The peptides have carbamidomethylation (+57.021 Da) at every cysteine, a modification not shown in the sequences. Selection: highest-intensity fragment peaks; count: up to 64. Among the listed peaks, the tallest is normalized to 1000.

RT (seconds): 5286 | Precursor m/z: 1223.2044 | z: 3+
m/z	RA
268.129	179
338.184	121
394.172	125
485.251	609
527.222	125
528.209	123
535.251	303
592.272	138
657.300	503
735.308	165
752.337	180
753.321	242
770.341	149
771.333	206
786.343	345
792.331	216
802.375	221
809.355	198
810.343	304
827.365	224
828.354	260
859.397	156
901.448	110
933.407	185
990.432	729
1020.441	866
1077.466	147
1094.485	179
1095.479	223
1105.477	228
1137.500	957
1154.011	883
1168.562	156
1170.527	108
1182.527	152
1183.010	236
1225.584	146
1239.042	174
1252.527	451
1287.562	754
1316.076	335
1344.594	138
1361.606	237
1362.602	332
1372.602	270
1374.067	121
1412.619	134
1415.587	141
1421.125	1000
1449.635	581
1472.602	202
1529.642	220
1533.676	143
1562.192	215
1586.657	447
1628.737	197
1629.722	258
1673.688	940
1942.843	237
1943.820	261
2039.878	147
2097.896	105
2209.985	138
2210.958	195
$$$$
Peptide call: GSQGSQGPAGPP(ox)GPP(ox)GPP(ox)GPP(ox)GVSGGGYDFGFEGDFYR
Reliability: 0.70
Lower-ranked matches: none
Observed mass: 3666.591 Da
Peak annotations: 268.129 -> internal GPP(ox) | 338.184 -> y2 | 485.251 -> y3 | 527.222 -> b6-H2O | 528.209 -> b6-NH3 | 535.251 -> internal PP(ox)GPP(ox)G | 657.300 -> y5 | 752.337 -> b9-H2O | 753.321 -> b9-NH3 | 770.341 -> b9 | 786.343 -> y6 | 809.355 -> b10-H2O | 810.343 -> b10-NH3 | 827.365 -> b10 | 933.407 -> y7 | 990.432 -> y8 | 1020.441 -> y19^2 | 1077.466 -> b13-NH3 | 1094.485 -> b13 | 1095.479 -> b13 13C | 1105.477 -> y21^2 | 1137.500 -> y9 | 1154.011 -> y22^2 | 1239.042 -> y24^2 | 1252.527 -> y10 | 1287.562 -> y25^2 | 1316.076 -> y26^2 | 1344.594 -> b16-NH3 | 1361.606 -> b16 | 1362.602 -> b16 13C | 1372.602 -> y27^2 | 1412.619 -> y28-NH3^2 | 1415.587 -> y11 | 1421.125 -> y28^2 | 1449.635 -> y29^2 | 1472.602 -> y12 | 1529.642 -> y13 | 1533.676 -> y31^2 | 1562.192 -> y32^2 | 1586.657 -> y14 | 1628.737 -> b19 | 1673.688 -> y15 | 2039.878 -> y19

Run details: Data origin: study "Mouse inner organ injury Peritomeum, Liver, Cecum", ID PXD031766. Source organism: Mus musculus. Experimental condition: strain: C57BL/6J; genotype: wild type; material: peritoneum; site: distant wound; treatment: surface matrix labeling with NHS-biotin and distant injury; time: 24 hours post injury; extract: streptavidin pulldown of biotin-labeled matrix. The digestion used trypsin. The peptide ions were fragmented by HCD; the mass spectrometer was Q Exactive HF.